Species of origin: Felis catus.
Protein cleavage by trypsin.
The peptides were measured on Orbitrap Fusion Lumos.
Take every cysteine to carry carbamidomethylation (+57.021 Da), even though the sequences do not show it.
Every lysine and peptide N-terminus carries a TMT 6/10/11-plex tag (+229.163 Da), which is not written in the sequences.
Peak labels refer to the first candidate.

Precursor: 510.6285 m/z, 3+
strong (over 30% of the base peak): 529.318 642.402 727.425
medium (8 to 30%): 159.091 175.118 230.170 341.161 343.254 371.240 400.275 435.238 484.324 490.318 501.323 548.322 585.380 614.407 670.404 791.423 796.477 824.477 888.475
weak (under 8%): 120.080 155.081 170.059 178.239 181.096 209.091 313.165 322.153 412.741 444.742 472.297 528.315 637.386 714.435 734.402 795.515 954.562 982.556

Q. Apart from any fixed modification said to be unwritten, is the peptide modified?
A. Yes, the peptide carries oxidation on M10.

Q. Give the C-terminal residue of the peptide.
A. R, that is, arginine.

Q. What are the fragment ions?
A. 175.118 y1+ +R; 322.153 y2+ +M[Oxidation]; 435.238 y3+ +L; 548.322 y4+ +I; 734.402 y5+ +W; 791.423 y6+ +G; 888.475 y7+ +P; 444.742 y7++; 343.254 b1+ +L; 400.275 b2+ +G; 529.318 b3+ +E; 642.402 b4+ +L; 796.477 b6+ +PG; 982.556 b7+ +W; 371.240 y3-CH4SO+; 484.324 y4-CH4SO+; 670.404 y5-CH4SO+; 727.425 y6-CH4SO+; 824.477 y7-CH4SO+; 412.741 y7-CH4SO++; 501.323 a3+; 614.407 a4+; 954.562 a7+; 155.081 internal PG; 341.161 internal PGW; 159.091 imm. W; 230.170 whole tag

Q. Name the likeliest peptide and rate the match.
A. LGELPGWILM[Oxidation]R, probability 0.99

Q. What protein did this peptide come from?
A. ATP synthase F(0) complex subunit f, mitochondrial (ATP5MF, A0ABI7WET9), residues 65 to 75.

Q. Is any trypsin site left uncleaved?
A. Zero.

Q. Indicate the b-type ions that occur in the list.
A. b1, b2, b3, b4, b6 and b7.

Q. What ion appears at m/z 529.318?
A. m/z 529.318 corresponds to b3+, i.e. the first 3 residues (LGE), charge 1+.